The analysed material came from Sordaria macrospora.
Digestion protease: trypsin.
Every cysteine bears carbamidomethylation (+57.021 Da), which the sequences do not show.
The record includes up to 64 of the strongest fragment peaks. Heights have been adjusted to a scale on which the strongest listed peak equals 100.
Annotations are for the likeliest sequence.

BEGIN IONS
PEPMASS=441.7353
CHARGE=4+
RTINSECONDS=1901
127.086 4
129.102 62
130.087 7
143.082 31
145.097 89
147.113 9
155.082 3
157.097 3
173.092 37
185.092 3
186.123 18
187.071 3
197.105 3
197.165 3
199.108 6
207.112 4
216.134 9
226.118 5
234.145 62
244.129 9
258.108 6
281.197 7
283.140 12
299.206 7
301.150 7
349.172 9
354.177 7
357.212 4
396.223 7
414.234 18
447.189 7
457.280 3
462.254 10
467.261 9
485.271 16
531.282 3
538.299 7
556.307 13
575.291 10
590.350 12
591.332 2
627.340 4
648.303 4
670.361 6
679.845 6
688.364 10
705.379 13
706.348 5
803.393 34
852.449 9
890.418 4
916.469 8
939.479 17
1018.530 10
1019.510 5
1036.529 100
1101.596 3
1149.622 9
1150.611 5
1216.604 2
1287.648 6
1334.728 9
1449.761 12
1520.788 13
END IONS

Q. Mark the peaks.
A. y(9) at 1036.529 | a(2) at 145.097 | y(1)-H2O at 129.102 | y(2) at 234.145 | b(2) at 173.092 | internal-AA at 143.082 | internal-GK at 186.123 | internal-DGKL at 414.234 | y(8) at 939.479 | y(14) at 1520.788 | y(6) at 705.379 | y(5) at 590.350 | y(13) at 1449.761 | y(9)-H2O at 1018.530 | y(4) at 462.254 | internal-PSFDKI at 688.364 | b(3) at 244.129 | y(7) at 852.449 | y(12) at 1334.728 | y(1) at 147.113 | y(10) at 1149.622 | a(3) at 216.134 | y(3) at 349.172 | y(1)-NH3 at 130.087 | internal-PSFD at 447.189 | internal-DGK at 301.150 | internal-GKL at 299.206 | internal-AAD at 258.108 | y(9)-NH3 at 1019.510 | b(3)-H2O at 226.118 | internal-DKI at 357.212 | internal-PS-CO at 157.097 | y(15)^3+ at 531.282 | internal-PS at 185.092 | internal-AD at 187.071 | b(2)-H2O at 155.082

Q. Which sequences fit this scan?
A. TAAADGKLPSFDKIDSK (confidence 0.99)

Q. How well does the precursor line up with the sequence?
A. Against the calculated m/z of 441.7348, the error is +1.1 ppm.